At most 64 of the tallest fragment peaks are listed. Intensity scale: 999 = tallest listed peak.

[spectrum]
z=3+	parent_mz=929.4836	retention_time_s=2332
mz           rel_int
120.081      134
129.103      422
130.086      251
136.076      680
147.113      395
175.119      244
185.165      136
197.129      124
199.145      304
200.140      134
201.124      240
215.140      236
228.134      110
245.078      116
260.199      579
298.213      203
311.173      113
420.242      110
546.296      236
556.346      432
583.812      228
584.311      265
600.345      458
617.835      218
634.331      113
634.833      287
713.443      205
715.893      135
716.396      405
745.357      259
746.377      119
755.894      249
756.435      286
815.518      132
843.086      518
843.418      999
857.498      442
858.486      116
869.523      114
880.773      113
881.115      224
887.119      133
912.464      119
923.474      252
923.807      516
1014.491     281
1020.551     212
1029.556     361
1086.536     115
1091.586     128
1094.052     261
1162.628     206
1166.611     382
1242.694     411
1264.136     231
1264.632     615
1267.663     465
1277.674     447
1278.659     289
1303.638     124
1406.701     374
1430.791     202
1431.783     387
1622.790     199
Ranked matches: {"RGSVTVLSGYAADEITHC[Carbamidomethyl]IRPQDIK": "99%"}
Mods: carbamidomethylation on C18; Chemical formula: C119H196N36O39S; Intensity explained: 58%; Backbone bonds with an ion: 16 of 24; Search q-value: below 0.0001; Order taken from the database: R1-V6, S8-G9, P21-D23
Annotated peaks:
mz,ion
147.113,y1 +K
260.199,y2 +I
756.435,y6
869.523,y7 +I
1029.556,y8 +C[Carbamidomethyl]
1166.611,y9 +H
583.812,y9(2+)
1267.663,y10 +T
634.331,y10(2+)
600.345,b6
713.443,b7 +L
857.498,b9 +SG
1020.551,b10 +Y
1091.586,b11 +A
546.296,b11(2+)
1162.628,b12 +A
1277.674,b13 +D
1406.701,b14 +E
1094.052,b20(2+)
1264.136,b23(2+) +PQD
129.103,y1-18
130.086,y1-17
746.377,y12-18(2+)
1278.659,y23-17(2+)
420.242,b9-18(2+)
923.474,precursor-18(3+)
923.807,precursor-17(3+)
197.129,internal IT-18
201.124,internal VT
215.140,internal IT
245.078,internal DE
136.076,Y immonium
584.311,y9(2+) 13C
1264.632,b23(2+) 13C

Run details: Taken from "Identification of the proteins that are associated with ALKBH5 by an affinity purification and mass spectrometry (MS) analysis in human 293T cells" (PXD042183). Organism(s): Homo sapiens. The sample was digested using trypsin. Spectra from Q Exactive, fragmentation method HCD.